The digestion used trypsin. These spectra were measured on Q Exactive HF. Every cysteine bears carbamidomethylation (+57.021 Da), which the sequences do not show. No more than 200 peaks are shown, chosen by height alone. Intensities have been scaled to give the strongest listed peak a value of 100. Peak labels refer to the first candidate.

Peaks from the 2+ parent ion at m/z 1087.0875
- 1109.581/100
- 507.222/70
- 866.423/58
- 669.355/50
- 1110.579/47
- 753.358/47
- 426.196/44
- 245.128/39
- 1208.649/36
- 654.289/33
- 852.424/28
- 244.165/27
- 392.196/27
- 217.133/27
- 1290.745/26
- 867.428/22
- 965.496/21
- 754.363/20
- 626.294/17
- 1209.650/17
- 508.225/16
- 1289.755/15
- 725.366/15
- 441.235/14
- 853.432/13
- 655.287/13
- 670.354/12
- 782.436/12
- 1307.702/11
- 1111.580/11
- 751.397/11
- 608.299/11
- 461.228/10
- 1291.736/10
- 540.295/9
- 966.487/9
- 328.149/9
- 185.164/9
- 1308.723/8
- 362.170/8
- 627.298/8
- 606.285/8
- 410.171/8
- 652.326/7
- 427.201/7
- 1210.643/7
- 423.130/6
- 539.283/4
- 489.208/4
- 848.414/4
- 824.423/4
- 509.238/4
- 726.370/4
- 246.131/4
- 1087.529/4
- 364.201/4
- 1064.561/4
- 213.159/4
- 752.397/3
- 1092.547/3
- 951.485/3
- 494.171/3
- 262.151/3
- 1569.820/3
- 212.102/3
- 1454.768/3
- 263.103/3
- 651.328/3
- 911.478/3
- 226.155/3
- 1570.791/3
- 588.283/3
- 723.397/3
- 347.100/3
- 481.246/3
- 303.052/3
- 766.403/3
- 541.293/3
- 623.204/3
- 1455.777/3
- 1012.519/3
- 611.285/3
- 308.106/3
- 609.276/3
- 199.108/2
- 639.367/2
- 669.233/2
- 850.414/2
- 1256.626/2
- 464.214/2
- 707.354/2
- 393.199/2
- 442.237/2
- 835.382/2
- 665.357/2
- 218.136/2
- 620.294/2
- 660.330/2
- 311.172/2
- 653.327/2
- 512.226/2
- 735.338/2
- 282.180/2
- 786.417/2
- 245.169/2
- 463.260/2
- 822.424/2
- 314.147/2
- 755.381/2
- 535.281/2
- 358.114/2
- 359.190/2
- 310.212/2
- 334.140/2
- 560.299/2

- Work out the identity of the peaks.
  y2 +PK: 244.17
y3 +D: 359.19
y6 +PNV: 669.36
y7 +L: 782.44
y8 +E: 911.48
y9 +T: 1012.52
y10 +P: 1109.58
y11 +V: 1208.65
y12 +V: 1307.70
y13 +F: 1454.77
y14 +D: 1569.82
b2 +VI: 213.16
b3 +P: 310.21
b7: 866.42
b8 +V: 965.50
b9 +V: 1064.56
y2-H2O: 226.16
y4-NH3: 441.24
y6-NH3: 652.33
y10-NH3: 1092.55
y15-NH3++: 850.41
b7-H2O: 848.41
a2: 185.16
int(PNV): 311.17
int(PTE): 328.15
int(DFV): 362.17
int(PFF): 392.20
int(FFD): 410.17
int(PNVD): 426.20
int(PFFD): 507.22
int(FDFV): 509.24
int(PFFDF): 654.29
int(PFFDFV): 753.36
y2 isotope: 245.17
int(PFF) isotope: 393.20
int(PNVD) isotope: 427.20
y4-NH3 isotope: 442.24
int(PFFD) isotope: 508.23
y6-NH3 isotope: 653.33
int(PFFDF) isotope: 655.29
y6 isotope: 670.35
int(PFFDFV) isotope: 754.36
b7 isotope: 867.43
y10 isotope: 1110.58
y10 2nd isotope: 1111.58
y11 isotope: 1209.65
y11 2nd isotope: 1210.64
y13 isotope: 1455.78

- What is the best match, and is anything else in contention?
  * VIPFFDFVVPTELPNVDPK	0.99

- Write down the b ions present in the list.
  b2, b3, b7, b8 and b9.